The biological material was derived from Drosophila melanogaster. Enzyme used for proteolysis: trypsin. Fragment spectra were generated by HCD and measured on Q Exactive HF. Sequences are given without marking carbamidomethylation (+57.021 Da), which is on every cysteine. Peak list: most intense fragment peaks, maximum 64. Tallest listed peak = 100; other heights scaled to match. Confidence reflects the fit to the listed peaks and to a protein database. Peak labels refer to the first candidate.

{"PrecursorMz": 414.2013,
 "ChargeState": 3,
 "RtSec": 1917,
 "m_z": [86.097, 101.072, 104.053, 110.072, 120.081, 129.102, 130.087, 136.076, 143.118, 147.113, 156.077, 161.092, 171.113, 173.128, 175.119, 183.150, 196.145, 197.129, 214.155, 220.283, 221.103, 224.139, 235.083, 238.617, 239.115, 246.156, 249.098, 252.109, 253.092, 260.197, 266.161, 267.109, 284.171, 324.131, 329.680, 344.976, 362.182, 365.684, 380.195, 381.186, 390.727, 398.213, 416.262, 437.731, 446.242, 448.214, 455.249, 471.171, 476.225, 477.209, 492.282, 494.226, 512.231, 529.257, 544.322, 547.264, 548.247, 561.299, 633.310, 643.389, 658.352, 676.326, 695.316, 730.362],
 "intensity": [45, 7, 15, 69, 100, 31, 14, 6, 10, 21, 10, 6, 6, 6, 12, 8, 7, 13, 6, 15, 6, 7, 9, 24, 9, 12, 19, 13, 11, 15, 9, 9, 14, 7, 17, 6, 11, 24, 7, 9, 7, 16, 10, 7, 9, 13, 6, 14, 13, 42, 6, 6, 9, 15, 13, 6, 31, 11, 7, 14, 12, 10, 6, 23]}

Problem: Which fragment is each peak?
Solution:
y1 +K 147.11
y2 +H 284.17
y3 +N 398.21
y4 +M 529.26
y5 +F 676.33
b4 494.23
y1-H2O 129.10
y1-NH3 130.09
y2-H2O 266.16
y3-NH3 381.19
y4-NH3 512.23
b2-H2O 224.14
b3-NH3 362.18
b4-H2O 476.23
b4-NH3 477.21
b4-H2O^2 238.62
b5-H2O 547.26
b5-NH3 548.25
b6-NH3 695.32
a1 101.07
a2 214.16
int NH 252.11
int HD 253.09
int HDA 324.13
imm. L/I 86.10
imm. M 104.05
imm. H 110.07
imm. F 120.08

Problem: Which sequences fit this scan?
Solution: QIHDAFMNHK, 0.99